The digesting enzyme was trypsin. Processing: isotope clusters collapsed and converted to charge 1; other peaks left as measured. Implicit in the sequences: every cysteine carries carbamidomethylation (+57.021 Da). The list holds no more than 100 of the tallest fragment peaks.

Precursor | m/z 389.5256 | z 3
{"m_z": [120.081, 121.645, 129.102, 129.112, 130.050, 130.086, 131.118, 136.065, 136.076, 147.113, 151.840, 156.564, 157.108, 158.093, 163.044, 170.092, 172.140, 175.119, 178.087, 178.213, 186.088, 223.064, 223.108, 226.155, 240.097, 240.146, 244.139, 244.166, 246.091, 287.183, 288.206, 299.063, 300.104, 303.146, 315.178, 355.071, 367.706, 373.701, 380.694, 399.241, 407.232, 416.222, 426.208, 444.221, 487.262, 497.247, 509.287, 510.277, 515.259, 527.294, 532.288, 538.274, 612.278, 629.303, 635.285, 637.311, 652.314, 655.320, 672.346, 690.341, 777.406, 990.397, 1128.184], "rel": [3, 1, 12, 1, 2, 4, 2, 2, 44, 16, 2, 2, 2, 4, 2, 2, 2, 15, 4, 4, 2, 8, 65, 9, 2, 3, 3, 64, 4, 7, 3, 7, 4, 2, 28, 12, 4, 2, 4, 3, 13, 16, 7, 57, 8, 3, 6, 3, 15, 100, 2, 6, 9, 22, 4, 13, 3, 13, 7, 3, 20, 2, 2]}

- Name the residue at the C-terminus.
  The residue is lysine (K).

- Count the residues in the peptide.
  10 amino acid residues.

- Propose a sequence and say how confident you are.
  1) RTGEANMYPK 0.99

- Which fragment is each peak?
  129.102 [y1-H2O], 129.112 [a1], 130.086 [y1-NH3], 136.076 [immonium Y], 147.113 [y1], 158.093 [b3^2+], 186.088 [internal AN], 226.155 [y2-H2O], 240.146 [b2-H2O], 244.166 [y2], 246.091 [internal NM], 287.183 [a3], 315.178 [b3], 407.232 [y3], 426.208 [b4-H2O], 444.221 [b4], 487.262 [a5], 497.247 [b5-H2O], 515.259 [b5], 538.274 [y4], 612.278 [b6-NH3], 629.303 [b6], 635.285 [y5-NH3], 652.314 [y5]

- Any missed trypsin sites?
  Count: 1. Location: after R1.

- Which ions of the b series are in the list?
  b3, b4, b5 and b6.